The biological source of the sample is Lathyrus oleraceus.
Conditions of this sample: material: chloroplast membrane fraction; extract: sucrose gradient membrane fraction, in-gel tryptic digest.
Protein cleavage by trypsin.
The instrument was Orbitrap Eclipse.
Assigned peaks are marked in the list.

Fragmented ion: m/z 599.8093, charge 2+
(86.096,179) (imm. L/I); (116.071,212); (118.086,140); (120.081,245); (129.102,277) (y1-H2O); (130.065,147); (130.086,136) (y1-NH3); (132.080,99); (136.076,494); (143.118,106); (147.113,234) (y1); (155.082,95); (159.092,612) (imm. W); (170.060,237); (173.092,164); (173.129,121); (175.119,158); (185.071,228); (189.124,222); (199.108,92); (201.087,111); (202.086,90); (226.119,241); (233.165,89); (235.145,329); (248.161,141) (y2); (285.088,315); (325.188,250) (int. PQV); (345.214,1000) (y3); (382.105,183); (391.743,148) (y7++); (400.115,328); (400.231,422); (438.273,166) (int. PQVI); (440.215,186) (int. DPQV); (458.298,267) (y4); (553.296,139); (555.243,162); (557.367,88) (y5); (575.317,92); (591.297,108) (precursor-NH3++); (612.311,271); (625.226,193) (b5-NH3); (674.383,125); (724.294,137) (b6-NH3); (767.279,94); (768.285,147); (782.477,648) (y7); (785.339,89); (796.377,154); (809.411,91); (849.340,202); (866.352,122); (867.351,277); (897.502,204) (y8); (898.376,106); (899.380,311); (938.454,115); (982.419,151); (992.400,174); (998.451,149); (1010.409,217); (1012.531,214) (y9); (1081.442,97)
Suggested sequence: WDDPQVIPTK, 99%
Modified residues: none | Chemical formula: C55H83N13O17 | Monoisotopic mass: 1197.6030 Da | Matched intensity: 39% | Species: Pisum sativum